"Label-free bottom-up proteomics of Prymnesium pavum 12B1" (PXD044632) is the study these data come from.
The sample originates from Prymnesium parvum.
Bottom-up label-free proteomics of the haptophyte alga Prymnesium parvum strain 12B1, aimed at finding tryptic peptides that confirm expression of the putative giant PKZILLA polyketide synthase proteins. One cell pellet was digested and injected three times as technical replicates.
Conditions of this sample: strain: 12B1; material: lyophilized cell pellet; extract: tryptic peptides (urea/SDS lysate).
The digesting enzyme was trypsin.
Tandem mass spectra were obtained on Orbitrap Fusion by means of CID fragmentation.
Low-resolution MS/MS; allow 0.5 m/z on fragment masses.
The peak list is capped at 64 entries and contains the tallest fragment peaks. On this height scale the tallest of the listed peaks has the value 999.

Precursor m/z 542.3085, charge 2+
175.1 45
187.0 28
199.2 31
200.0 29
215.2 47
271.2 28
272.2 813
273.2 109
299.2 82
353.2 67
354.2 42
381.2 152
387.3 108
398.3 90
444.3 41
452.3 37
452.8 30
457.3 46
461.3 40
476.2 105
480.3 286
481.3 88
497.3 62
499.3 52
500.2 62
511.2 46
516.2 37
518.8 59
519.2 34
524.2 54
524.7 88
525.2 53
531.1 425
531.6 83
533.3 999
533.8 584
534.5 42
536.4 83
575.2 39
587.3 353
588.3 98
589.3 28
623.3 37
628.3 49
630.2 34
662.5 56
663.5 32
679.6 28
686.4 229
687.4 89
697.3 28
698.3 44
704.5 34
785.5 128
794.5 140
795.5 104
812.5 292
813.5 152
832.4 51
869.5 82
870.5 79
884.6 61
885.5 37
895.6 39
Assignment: QAVVVSIDPR, probability 99%
Calculated monoisotopic mass: 1082.6084 Da
Precursor mass error: -5.5 ppm
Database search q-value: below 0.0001
Observed mass: 1082.602 Da
Assignments: y1 = 175.1, y2 = 272.2, y3 = 387.3, y4 = 500.2, y5 = 587.3, y6 = 686.4, y7 = 785.5, y8 = 884.6, b3 = 299.2, b4 = 398.3, b5 = 497.3, b8 = 812.5, b4-17 = 381.2, b5-17 = 480.3, b8-18 = 794.5, a3 = 271.2, precursor-18^2 = 533.3, b5-17 isotope = 481.3, y5 isotope = 588.3, y6 isotope = 687.4, b8 isotope = 813.5, y8 isotope = 885.5